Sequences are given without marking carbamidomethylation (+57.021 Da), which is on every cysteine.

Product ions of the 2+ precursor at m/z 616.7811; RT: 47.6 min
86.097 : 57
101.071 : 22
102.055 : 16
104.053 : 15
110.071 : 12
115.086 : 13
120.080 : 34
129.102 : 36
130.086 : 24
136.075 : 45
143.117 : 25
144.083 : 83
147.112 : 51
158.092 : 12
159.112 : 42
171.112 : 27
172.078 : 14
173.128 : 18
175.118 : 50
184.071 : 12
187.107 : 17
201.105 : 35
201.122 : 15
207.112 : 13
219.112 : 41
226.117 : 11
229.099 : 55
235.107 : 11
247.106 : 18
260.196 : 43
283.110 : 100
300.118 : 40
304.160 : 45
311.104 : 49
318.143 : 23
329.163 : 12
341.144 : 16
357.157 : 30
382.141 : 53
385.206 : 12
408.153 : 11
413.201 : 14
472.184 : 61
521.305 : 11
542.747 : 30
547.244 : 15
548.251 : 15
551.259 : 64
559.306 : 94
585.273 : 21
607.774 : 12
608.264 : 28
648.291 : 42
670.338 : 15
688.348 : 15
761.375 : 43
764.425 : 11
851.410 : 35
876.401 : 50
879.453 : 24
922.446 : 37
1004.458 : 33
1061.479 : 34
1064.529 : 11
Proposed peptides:
#1 M(ox)YAYEPSDIK: high
Mods: oxidation on M1 | Elemental formula: C55H81N11O19S | Error: +3.7 ppm | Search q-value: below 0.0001 | Observed mass: 1231.548 Da | Order not shown by the fragments: M1-Y2, P6-D8
Matched peaks:
y1 147.112
y2 260.196
y5 559.306
y6 688.348
y7 851.410
y8 922.446
b2 311.104
b3 382.141
y1-H2O 129.102
y1-NH3 130.086
y6-H2O 670.338
b2-CH4SO 247.106
b3-CH4SO 318.143
a2 283.110
precursor-H2O^2 607.774
precursor-NH3^2 608.264
internal PSD 300.118
internal PSDI 413.201
imm. L/I 86.097
imm. E 102.055
imm. M 104.053
imm. Y 136.075

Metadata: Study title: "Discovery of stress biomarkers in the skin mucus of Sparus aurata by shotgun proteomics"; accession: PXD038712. The material is from Sparus aurata. Experimental condition: material: skin mucus; treatment: hypoxia. Enzymatic digestion was performed using trypsin. Instrument used: Q Exactive.